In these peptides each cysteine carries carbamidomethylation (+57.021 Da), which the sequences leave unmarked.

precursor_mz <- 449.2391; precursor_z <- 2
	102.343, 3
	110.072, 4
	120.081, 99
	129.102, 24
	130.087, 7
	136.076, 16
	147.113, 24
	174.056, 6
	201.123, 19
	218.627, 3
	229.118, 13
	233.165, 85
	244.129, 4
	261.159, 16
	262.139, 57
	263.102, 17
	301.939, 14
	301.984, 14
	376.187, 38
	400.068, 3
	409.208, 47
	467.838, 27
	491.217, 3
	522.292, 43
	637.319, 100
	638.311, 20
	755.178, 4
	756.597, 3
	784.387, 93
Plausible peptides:
- IFDLFDK, probability 65%
- LFDLFDK, probability 35%
The I/L forms fit the peaks equally well.
Precursor neutral mass: 896.464 Da
Matched peaks (best match): y1 = 147.113, y2 = 262.139, y3 = 409.208, y4 = 522.292, y5 = 637.319, y6 = 784.387, b2 = 261.159, b3 = 376.187, y1-H2O = 129.102, y1-NH3 = 130.087, y2-H2O = 244.129, a2 = 233.165, int(DL-CO) = 201.123, int(DL) = 229.118, int(FD) = 263.102, immonium F = 120.081

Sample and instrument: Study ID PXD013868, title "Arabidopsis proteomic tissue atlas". The sample was prepared from Arabidopsis thaliana. The peptides result from digestion with trypsin. Spectra were acquired by HCD fragmentation; the instrument was Q Exactive HF.